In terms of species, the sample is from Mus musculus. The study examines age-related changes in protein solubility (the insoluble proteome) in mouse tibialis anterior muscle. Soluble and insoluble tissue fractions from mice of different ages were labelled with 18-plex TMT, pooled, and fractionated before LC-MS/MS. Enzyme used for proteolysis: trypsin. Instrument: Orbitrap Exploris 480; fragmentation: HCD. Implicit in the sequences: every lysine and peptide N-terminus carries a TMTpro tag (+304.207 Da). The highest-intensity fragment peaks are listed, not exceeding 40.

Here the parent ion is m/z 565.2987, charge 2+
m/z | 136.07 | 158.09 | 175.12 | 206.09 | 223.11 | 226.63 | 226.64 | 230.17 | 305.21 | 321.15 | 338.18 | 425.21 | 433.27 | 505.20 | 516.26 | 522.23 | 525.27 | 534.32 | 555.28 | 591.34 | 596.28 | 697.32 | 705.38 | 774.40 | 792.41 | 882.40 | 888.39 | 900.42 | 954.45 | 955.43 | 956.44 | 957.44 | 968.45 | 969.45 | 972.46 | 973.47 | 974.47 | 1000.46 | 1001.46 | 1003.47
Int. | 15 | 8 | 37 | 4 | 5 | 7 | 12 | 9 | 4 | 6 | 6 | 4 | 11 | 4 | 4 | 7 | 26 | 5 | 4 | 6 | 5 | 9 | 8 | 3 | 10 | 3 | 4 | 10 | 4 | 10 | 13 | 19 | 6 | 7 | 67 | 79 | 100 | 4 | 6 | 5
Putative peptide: QTGNSYR
Confidence in the match: 99%
Other candidates: none found
Mods: only the fixed ones
Molecular formula: C41[13C]7H77N13[15N]2O16
Error: -1.8 ppm
Intensity explained: 26%
Cleavages seen: 6 of 6
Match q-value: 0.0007
Source protein: Protein mono-ADP-ribosyltransferase PARP3 (Parp3, Q3ULW8)
Neutral mass: 1128.583 Da
Order taken from the database: none
Peaks accounted for: y1 175.12, y2 338.18, y3 425.21, y5 596.28, y6 697.32, b1 433.27, b2 534.32, b3 591.34, b4 705.38, b5 792.41, y1-NH3 158.09, y2-NH3 321.15, y4-NH3 522.23, b5-H2O 774.40, Imm-Y 136.07, tag ion 305.21